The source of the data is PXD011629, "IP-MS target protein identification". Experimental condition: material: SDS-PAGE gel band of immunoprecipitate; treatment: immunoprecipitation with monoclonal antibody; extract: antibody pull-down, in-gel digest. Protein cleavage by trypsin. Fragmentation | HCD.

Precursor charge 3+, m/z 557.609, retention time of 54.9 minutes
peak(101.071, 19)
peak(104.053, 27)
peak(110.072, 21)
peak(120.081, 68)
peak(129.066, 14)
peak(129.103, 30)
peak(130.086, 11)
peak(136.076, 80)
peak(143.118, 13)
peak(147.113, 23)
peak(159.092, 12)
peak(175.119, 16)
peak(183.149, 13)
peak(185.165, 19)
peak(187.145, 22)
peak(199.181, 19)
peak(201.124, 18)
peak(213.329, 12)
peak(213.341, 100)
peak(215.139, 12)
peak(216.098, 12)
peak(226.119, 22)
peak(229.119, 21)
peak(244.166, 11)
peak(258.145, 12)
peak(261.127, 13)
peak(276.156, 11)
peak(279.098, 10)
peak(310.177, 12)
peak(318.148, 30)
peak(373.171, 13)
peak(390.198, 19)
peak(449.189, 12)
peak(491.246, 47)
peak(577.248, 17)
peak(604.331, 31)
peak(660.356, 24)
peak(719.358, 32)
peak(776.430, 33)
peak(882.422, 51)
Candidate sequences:
  GAMGIM[Oxidation]LVYDITNEK, 0.70
  GAM[Oxidation]GIMLVYDITNEK, 0.25
Too few site-determining ions to place the modification firmly.
Neutral mass: 1669.805 Da
Peak labels for the first candidate: 101.071 a2 | 104.053 imm M | 129.066 b2 | 129.103 y1-H2O | 130.086 y1-NH3 | 136.076 imm Y | 147.113 y1 | 187.145 int(IT-CO) | 201.124 int(DI-CO) | 215.139 int(IT) | 216.098 int(TN) | 229.119 int(DI) | 258.145 y2-H2O | 261.127 int(IM[Oxidation]) | 276.156 y2 | 279.098 int(YD) | 318.148 int(GIM[Oxidation]) | 373.171 y3-NH3 | 390.198 y3 | 449.189 int(MGIM[Oxidation]) | 491.246 y4 | 577.248 b6 | 604.331 y5 | 719.358 y6 | 882.422 y7